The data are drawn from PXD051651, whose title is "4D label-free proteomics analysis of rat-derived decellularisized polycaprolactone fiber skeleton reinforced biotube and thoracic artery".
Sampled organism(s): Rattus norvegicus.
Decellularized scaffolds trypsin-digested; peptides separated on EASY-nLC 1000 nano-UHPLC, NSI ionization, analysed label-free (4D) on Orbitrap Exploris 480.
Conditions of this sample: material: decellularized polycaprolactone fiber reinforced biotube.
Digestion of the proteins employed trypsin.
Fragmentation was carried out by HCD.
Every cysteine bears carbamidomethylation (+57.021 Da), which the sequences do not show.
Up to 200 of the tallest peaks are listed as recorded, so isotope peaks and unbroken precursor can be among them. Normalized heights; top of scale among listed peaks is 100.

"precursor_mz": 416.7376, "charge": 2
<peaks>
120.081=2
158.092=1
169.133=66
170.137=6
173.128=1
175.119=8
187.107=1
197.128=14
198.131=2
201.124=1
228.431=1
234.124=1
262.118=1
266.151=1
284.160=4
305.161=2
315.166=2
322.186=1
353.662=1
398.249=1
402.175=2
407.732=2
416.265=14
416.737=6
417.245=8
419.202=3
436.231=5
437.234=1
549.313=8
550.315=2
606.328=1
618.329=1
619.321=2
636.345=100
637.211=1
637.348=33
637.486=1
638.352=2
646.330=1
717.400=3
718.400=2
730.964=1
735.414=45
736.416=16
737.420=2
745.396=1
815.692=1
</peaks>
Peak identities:
175.119: y1 +R
322.186: y2 +F
436.231: y3 +N
549.313: y4 +I
636.345: y5 +S
735.414: y6 +V
197.128: b2 +PV
284.160: b3 +S
158.092: y1-NH3
305.161: y2-NH3
419.202: y3-NH3
618.329: y5-H2O
619.321: y5-NH3
717.400: y6-H2O
266.151: b3-H2O
169.133: a2
407.732: precursor-H2O^2
416.737: precursor^2
173.128: internal SI-CO
187.107: internal VS
201.124: internal SI
234.124: internal NF-CO
262.118: internal NF
315.166: internal SIN
120.081: Imm-F
170.137: a2 isotope
198.131: b2 isotope
437.234: y3 isotope
550.315: y4 isotope
637.348: y5 isotope
638.352: y5 2nd isotope
718.400: y6-H2O isotope
736.416: y6 isotope
737.420: y6 2nd isotope
ID: PVSINFR, confident
Mods: none
Chemical formula: C38H61N11O10
Monoisotopic mass: 831.4603 Da
Precursor error: +0.4 ppm
Matched intensity: 91%
Bond coverage: 6 of 6
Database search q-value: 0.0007